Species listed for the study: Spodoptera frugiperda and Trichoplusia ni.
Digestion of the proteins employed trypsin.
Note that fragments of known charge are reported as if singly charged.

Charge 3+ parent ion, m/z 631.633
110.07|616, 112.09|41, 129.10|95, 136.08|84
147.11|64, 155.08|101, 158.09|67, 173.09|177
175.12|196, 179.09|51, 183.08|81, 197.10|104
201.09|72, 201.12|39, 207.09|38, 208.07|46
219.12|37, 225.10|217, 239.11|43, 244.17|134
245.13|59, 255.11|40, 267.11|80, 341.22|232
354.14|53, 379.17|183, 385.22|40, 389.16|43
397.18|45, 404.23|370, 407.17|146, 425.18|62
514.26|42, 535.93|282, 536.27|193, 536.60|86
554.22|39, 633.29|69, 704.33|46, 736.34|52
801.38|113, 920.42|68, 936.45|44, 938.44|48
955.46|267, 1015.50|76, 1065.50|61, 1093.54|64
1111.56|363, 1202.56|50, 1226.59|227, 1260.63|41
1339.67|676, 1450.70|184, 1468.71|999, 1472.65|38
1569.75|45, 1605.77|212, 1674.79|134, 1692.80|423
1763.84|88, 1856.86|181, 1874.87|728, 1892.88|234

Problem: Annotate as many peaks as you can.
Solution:
175.12,y1
404.23,y4
633.29,y6
704.33,y7
801.38,y8
955.46,y10
1111.56,y11
1226.59,y12
1339.67,y13
1468.71,y14
1605.77,y15
535.93,y15(3+)
1692.80,y16
1763.84,y17
201.09,b2
425.18,b4
554.22,b5
938.44,b8
158.09,y1-NH3
245.13,y2-NH3
1450.70,y14-H2O
1674.79,y16-H2O
183.08,b2-H2O
407.17,b4-H2O
920.42,b8-H2O
1472.65,b14-NH3
736.34,b14-H2O(2+)
173.09,a2
397.18,a4
1892.88,parent
155.08,internal PG
197.10,internal SH-CO
207.09,internal SH-H2O
225.10,internal SH
239.11,internal HE-CO
267.11,internal HE
354.14,internal SHE
385.22,internal LDR
514.26,internal ELDR
110.07,H immonium
112.09,R-NH3 immonium

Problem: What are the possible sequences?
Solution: EASHELDRPGPANDAASR (99%)